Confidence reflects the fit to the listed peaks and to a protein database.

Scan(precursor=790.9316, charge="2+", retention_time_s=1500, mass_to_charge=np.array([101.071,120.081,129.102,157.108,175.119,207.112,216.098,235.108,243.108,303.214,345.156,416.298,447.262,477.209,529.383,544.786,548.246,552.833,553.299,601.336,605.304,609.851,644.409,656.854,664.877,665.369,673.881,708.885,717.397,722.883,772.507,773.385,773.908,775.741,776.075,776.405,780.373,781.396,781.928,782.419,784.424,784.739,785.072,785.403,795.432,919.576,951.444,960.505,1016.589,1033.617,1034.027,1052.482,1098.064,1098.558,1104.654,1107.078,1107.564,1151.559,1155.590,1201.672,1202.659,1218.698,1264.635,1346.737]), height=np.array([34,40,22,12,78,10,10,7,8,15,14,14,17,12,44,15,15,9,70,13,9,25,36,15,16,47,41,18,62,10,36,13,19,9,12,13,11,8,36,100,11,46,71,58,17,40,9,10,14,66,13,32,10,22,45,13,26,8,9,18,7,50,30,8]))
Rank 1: FSQNANFKDLLKR [confident]
Molecular formula: C71H113N21O20 | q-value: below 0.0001 | Protein: Uncharacterized protein (Amuc_0326, B2UMW0) | Residues: 5-17 | Organism: Akkermansia muciniphila
Annotated peaks: {"parent-NH3++": 782.42, "y1+": 175.12, "y8+": 1033.62, "y12++": 717.40, "y10+": 1218.70, "y11-NH3++": 665.37, "y9+": 1104.65, "y4+": 529.38, "y11++": 673.88, "y7+": 919.58, "F immonium": 120.08, "parent-H2O++": 781.93, "y5+": 644.41, "y6+": 772.51, "Q immonium": 101.07, "b9+": 1052.48, "y10++": 609.85, "y10-NH3+": 1201.67, "y12-NH3++": 708.89, "y11-H2O++": 664.88, "b5+": 548.25, "y2+": 303.21, "y3+": 416.30, "y8-NH3+": 1016.59, "b3-H2O+": 345.16, "y10-NH3++": 601.34, "y1-H2O+": 157.11, "b4+": 477.21, "a2+": 207.11, "internal SQ": 216.10, "y9++": 552.83, "internal QN": 243.11, "b2+": 235.11}

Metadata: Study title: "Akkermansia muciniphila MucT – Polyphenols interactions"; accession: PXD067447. Sample from Akkermansia muciniphila ATCC BAA-835. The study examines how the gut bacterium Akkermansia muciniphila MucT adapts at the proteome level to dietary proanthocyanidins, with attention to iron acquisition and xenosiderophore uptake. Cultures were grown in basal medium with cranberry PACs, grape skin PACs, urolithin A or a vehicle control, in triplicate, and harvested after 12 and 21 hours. The sample: strain: MucT (ATCC BAA-835); material: cells; medium: basal medium; treatment: vehicle control; time: 12 h. Proteins were subjected to digestion with trypsin. Acquisition: HCD on Orbitrap Exploris 480.